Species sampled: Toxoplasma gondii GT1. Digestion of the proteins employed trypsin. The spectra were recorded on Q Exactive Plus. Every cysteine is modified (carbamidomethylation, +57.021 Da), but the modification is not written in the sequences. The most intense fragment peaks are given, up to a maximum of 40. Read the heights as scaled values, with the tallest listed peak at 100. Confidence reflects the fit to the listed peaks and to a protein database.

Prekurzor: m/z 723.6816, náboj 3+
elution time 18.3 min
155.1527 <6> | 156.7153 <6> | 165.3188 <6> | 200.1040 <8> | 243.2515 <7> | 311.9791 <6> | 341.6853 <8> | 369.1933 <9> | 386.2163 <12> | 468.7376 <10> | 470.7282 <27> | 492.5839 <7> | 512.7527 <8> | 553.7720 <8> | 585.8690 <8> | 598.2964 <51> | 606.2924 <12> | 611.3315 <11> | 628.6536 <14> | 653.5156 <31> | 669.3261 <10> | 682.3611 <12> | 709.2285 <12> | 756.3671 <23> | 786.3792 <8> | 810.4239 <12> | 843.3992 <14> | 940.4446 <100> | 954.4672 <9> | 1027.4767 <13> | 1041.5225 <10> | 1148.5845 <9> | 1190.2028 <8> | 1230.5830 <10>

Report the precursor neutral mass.
The neutral mass is 2168.023 Da, from (m/z − 1.00728) × 3.

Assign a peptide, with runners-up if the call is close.
  SRPAAGAAQSGSTSPSSAPDNPR	very strong, 99%

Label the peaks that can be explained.
386.2163 is y3 +NPR, 598.2964 is y5 +PD, 669.3261 is y6 +A, 756.3671 is y7 +S, 843.3992 is y8 +S, 940.4446 is y9 +P, 470.7282 is y9++, 1027.4767 is y10 +S, 611.3315 is b7, 682.3611 is b8 +A, 341.6853 is b8++, 810.4239 is b9 +Q, 954.4672 is b11 +SG, 1041.5225 is b12 +S, 786.3792 is b18++, 369.1933 is y3-NH3, 468.7376 is b11-H2O++, 512.7527 is b12-NH3++, 606.2924 is b14-H2O++, 200.1040 is int(AQ)